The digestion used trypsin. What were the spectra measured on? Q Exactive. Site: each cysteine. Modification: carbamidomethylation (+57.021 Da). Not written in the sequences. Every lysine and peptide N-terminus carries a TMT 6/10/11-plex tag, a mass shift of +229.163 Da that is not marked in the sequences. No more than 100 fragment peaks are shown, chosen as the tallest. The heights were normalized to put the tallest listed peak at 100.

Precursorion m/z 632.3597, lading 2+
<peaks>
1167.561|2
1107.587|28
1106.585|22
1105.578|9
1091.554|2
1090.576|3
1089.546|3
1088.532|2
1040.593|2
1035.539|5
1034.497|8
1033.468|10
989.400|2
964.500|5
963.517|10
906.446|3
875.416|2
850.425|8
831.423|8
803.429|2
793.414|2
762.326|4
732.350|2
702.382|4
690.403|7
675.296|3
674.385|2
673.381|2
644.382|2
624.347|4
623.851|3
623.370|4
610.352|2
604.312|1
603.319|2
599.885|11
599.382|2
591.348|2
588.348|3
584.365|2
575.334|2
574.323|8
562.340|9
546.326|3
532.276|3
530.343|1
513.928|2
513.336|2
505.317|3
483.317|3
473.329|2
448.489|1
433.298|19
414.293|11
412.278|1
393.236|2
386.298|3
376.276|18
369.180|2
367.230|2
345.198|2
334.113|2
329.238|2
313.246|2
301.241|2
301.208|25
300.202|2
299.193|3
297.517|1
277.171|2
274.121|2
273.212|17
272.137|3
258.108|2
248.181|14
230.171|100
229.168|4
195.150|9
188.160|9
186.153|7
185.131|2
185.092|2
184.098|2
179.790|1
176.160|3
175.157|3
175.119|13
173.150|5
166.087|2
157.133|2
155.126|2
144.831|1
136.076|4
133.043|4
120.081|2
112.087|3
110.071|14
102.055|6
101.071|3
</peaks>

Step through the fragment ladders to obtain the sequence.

The neutral mass calculated from the precursor m/z 632.3597 and charge 2+ is 1262.705 Da.

y ions read from the C-terminal end; the starting point is water plus a proton (19.018):
y1 376.276: +357.258 = K(+229.16)
y2 433.298: +57.022 = G
y3 562.340: +129.042 = E
y4 690.403: +128.063 = Q
y5 850.425: +160.022 = C(+57.02)
y6 963.517: +113.092 = L/I
Subtract the last y ion from the whole peptide (MH+): 300.20 = A with the terminal +229.16

The b ladder begins at 1.007 (a proton) and is read from the N-terminus:
b1 301.208: +300.201 = A with the terminal +229.16
b2 414.293: +113.085 = L/I
b3 574.323: +160.030 = C(+57.02)
b4 702.382: +128.059 = Q
b5 831.423: +129.041 = E
Difference between MH+ less water and the last b ion: 414.28 = possibly G + K(+229.16) (order not shown)

The matched sequence, ALCQEGK, has a theoretical mass of 1262.706 Da. The ladders do not distinguish L from I.

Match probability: 99%
Interpreted peaks:
m/z 101.071: immonium Q
m/z 102.055: immonium E
m/z 133.043: immonium C(cam)
m/z 230.171: cleaved tag
m/z 273.212: a1
m/z 301.208: b1
m/z 376.276: y1
m/z 386.298: a2
m/z 414.293: b2
m/z 433.298: y2
m/z 546.326: a3
m/z 562.340: y3
m/z 574.323: b3
m/z 623.851: prec-17(2+)
m/z 674.385: a4
m/z 690.403: y4
m/z 702.382: b4
m/z 803.429: a5
m/z 831.423: b5
m/z 850.425: y5
m/z 963.517: y6